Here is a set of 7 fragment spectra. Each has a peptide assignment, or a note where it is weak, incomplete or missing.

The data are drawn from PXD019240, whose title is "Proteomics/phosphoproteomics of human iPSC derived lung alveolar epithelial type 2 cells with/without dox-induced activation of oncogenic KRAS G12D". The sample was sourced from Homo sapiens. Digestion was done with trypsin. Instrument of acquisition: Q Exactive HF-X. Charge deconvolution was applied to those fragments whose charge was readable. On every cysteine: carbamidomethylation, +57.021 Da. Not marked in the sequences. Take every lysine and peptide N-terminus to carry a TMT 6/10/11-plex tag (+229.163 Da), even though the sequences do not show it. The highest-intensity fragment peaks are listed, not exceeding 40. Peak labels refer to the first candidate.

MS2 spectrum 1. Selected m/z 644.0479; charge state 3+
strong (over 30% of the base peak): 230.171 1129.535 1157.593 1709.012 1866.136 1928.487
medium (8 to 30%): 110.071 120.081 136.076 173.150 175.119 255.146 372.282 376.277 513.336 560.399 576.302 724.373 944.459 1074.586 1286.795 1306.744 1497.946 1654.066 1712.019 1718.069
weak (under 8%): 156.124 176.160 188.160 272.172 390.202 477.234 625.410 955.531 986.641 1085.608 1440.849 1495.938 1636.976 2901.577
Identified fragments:
ion	m/z
y_1+ +K	376.28
y_3+ +AI	560.40
y_9+	1440.85
b_8-CH4SO+	1306.74
Imm-Y	136.08
intact tag	230.17
Putative peptide: M(ox)IYASSKDAIK (0.90)
Neutral mass: 1929.122 Da

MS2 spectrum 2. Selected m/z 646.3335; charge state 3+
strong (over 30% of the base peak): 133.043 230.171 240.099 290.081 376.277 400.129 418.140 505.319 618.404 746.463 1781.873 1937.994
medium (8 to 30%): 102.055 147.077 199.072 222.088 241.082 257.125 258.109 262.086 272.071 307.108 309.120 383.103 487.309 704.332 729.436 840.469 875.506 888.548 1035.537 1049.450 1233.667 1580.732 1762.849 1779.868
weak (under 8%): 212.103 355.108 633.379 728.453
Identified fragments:
ion	m/z
y_1+ +K	376.28
y_3+ +EQ	633.38
y_5+ +VR	888.55
y_8+ +SEE	1233.67
b_4+	704.33
b_7+ +SEE	1049.45
y_2-NH3+	487.31
Imm-E	102.06
intact tag	230.17
Putative peptide: TEEDSEEVREQK (0.90)
From protein: Hsp90 co-chaperone Cdc37 (CDC37, Q16543)
Residues: 136-147
Taxon: Homo sapiens
Neutral mass: 1935.979 Da

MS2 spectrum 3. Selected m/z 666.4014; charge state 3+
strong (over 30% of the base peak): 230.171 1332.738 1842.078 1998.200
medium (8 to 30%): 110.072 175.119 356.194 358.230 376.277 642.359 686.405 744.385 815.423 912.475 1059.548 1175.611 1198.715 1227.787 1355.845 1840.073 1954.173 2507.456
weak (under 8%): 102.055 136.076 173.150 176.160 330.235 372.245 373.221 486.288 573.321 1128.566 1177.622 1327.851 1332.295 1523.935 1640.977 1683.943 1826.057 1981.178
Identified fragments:
ion	m/z
y_1+ +R	175.12
y_3+ +PT	373.22
y_6+ +PAT	642.36
y_9+ +AKQ	1198.72
b_1+ +Q	358.23
b_2+ +Q	486.29
b_3+ +S	573.32
b_4+ +L	686.41
b_7+ +LAK	1227.79
b_8+ +Q	1355.85
b_10+ +PA	1523.94
y_3-NH3+	356.19
a_1+	330.24
a_8+	1327.85
intact tag	230.17
Putative peptide: QQSLLAKQPATPTR (0.99)
From protein: Cytoplasmic dynein 1 light intermediate chain 2 (DYNC1LI2, O43237)
Residues: 366-379
Taxon: Homo sapiens
Neutral mass: 1996.182 Da

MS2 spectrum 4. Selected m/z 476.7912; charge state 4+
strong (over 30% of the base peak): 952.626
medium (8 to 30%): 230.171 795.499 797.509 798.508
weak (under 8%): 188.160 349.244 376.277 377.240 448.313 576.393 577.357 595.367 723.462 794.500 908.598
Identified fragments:
ion	m/z
y_1+ +K	376.28
intact tag	230.17
Putative peptide: SLEQLQKENK (0.60)
Neutral mass: 1903.136 Da

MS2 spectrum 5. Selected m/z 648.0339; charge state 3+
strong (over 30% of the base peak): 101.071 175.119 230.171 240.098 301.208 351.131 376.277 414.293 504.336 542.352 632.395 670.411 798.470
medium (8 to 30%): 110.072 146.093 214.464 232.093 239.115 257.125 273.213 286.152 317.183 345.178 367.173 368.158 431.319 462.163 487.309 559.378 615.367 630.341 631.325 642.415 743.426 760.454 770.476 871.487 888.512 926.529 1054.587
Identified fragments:
ion	m/z
y_1+ +K	376.28
y_2+ +Q	504.34
y_3+ +Q	632.40
y_4+ +Q	760.45
y_5+ +Q	888.51
b_1+ +A	301.21
b_2+ +L	414.29
b_3+ +Q	542.35
b_4+ +Q	670.41
b_5+ +Q	798.47
b_6+ +Q	926.53
b_7+ +Q	1054.59
y_2-NH3+	487.31
y_3-NH3+	615.37
y_4-NH3+	743.43
y_5-NH3+	871.49
a_1+	273.21
a_4+	642.42
a_5+	770.48
int QQ	257.13
Imm-Q	101.07
intact tag	230.17
Putative peptide: ALQQQQQQQQQK (0.99)
From protein: GRB10-interacting GYF protein 2 (GIGYF2, Q6Y7W6)
Residues: 974-985
Taxon: Homo sapiens
Neutral mass: 1941.080 Da

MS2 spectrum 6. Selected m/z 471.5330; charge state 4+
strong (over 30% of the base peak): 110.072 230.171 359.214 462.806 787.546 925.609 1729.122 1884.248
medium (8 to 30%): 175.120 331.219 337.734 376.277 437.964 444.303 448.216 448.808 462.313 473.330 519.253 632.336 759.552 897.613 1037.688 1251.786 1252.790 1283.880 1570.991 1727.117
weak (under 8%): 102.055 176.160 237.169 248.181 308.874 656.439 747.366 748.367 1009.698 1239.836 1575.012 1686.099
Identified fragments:
ion	m/z
y_1+ +R	175.12
y_4+ +GSE	448.22
y_5+ +A	519.25
y_6+ +L	632.34
y_7+ +D	747.37
b_2++ +SK	337.73
b_3+ +L	787.55
b_4++ +H	462.81
b_4+++	308.87
b_5+ +L	1037.69
b_7+ +VD	1251.79
a_3+	759.55
a_5+	1009.70
Imm-E	102.06
Imm-H	110.07
intact tag	230.17
b_7+ isotope	1252.79
Putative peptide: SKLHLVDLAGSER (0.90) / SKIHLVDLAGSER (0.10)
The sequence fits with Ile and with Leu.
Neutral mass: 1882.103 Da

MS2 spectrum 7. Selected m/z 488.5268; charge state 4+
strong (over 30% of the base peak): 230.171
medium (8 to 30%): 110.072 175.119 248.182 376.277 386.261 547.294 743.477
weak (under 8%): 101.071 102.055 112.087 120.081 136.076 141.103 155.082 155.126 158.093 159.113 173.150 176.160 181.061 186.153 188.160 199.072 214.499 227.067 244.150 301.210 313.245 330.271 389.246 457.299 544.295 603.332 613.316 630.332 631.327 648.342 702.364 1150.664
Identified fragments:
ion	m/z
y_1+ +R	175.12
y_8+	1150.66
b_1+ +A	301.21
b_4+ +ADG	544.30
b_5+ +S	631.33
b_6+ +A	702.36
y_1-NH3+	158.09
b_5-H2O+	613.32
a_5+	603.33
Imm-E	102.06
Imm-R-NH3	112.09
intact tag	230.17
Putative peptide: AADGSAVSTVTKTER (0.90)
From protein: Smoothelin (SMTN, P53814)
Residues: 657-671
Taxon: Homo sapiens
Neutral mass: 1950.078 Da